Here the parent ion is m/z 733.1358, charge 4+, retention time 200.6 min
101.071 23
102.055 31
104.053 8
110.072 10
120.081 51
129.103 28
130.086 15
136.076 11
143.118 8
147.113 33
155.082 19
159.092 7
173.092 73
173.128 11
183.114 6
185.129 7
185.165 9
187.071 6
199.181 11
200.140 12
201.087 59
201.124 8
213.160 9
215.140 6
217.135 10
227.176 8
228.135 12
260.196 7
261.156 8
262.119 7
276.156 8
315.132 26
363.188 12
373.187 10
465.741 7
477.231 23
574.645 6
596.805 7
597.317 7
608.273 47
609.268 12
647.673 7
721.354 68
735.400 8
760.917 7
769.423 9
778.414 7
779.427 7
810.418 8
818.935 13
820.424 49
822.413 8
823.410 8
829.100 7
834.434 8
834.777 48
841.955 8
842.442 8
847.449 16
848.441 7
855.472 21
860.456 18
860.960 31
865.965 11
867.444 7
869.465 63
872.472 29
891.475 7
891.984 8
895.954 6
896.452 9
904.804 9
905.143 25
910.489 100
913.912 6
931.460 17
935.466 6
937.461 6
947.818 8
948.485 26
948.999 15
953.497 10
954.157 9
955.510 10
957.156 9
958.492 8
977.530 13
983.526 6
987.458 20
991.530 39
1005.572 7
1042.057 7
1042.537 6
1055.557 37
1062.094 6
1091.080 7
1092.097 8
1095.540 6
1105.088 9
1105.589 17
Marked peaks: 147.113 is y1 +K, 276.156 is y2 +E, 363.188 is y3 +S, 477.231 is y4 +N, 608.273 is y5 +M, 721.354 is y6 +L, 820.424 is y7 +V, 948.485 is y8 +Q, 1095.540 is y9 +F, 596.805 is y10++ +P, 810.418 is y14++, 834.777 is y22+++, 872.472 is y23+++ +L, 910.489 is y24+++ +N, 953.497 is y25+++ +E, 201.087 is b2 +AE, 315.132 is b3 +N, 818.935 is b15++, 869.465 is b16++ +T, 991.530 is b18++ +PF, 1055.557 is b19++ +Q, 1105.088 is b20++ +V, 129.103 is y1-H2O, 130.086 is y1-NH3, 931.460 is y8-NH3, 465.741 is y8-H2O++, 860.456 is b16-H2O++, 860.960 is b16-NH3++, 173.092 is a2, 185.165 is int VL-CO, 187.071 is int GE, 200.140 is int NL-CO, 213.160 is int VL, 228.135 is int NL, 373.187 is int PFQ, 101.071 is immonium Q, 102.055 is immonium E, 104.053 is immonium M, 120.081 is immonium F, 1105.589 is b20++ iso1
Peptide call: AENLGEVLRGDRIVNTPFQVLMNSEK
How sure: 99%
Could also be: none in contention
Mods: none | Calculated monoisotopic mass: 2928.5127 Da | Precursor error: +0.5 ppm | Matched intensity: 67% | Backbone bonds with an ion: 16 of 25 | Protein: Transmembrane 9 superfamily member 4 (TM9SF4, Q92544) | Position in protein: 73-98 | Precursor neutral mass: 2928.514 Da | Order not fixed by the main ion series: G5-R12, I13-N15

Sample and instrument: In terms of species, the sample is from Homo sapiens. Experimental condition: method: Q Exactive, LC-MS/MS. The peptides come from proteins digested with trypsin. Fragmentation type: HCD.